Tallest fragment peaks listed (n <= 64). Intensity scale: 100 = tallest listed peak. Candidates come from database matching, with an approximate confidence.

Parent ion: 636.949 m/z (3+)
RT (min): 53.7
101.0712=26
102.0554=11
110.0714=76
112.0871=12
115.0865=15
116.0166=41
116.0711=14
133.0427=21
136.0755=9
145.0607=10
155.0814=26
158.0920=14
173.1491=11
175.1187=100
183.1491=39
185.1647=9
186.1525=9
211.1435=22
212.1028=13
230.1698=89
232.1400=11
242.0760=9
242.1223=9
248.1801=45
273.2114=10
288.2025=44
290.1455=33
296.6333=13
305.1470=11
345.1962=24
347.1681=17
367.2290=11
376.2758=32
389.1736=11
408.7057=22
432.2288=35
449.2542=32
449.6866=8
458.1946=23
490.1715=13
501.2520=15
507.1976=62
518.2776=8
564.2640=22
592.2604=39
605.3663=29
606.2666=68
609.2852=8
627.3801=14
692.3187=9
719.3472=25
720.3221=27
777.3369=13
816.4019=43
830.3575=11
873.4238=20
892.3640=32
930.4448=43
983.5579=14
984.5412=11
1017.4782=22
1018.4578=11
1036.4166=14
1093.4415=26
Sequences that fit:
1) [+229.1629]-DSC[+57.0215]QGDSGGPLVC[+57.0215]GDR, very strong
Mods: a TMT 6/10/11-plex tag on the N-terminus, carbamidomethylation on C3 and carbamidomethylation on C13
Chemical formula: C71[13C]4H122N23[15N]O30S2
Calculated monoisotopic mass: 1907.8305 Da
Bond coverage: 15 of 15
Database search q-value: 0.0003
Marked peaks: y1 = 175.1187, intact tag = 230.1698, y5 = 606.2666, y4 = 507.1976, y9 = 930.4448, y7 = 816.4019, b3 = 592.2604, internal-PL-CO = 183.1491, b2 = 432.2288, y2 = 290.1455, b6 = 892.3640, b4 = 720.3221, internal-GP = 155.0814, b9 = 1093.4415, Imm-Q = 101.0712, y6 = 719.3472, b1 = 345.1962, y7^2+ = 408.7057, y10 = 1017.4782, a3 = 564.2640, internal-PL = 211.1435, Imm-C(cam) = 133.0427, y8 = 873.4238, y3 = 347.1681, y1-NH3 = 158.0920, b8 = 1036.4166, b5 = 777.3369, internal-GGP = 212.1028, y4-NH3 = 490.1715, Imm-R-NH3 = 112.0871, internal-SG = 145.0607, a4 = 692.3187

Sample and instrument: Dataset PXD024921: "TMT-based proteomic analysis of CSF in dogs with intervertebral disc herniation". Material from Canis lupus familiaris was analysed. Conditions of this sample: material: cerebrospinal fluid; multiplexed groups: intervertebral disc herniation and healthy control, with pooled internal standard. The enzyme used for digestion was trypsin. Measurements were performed with Q Exactive Plus as the instrument.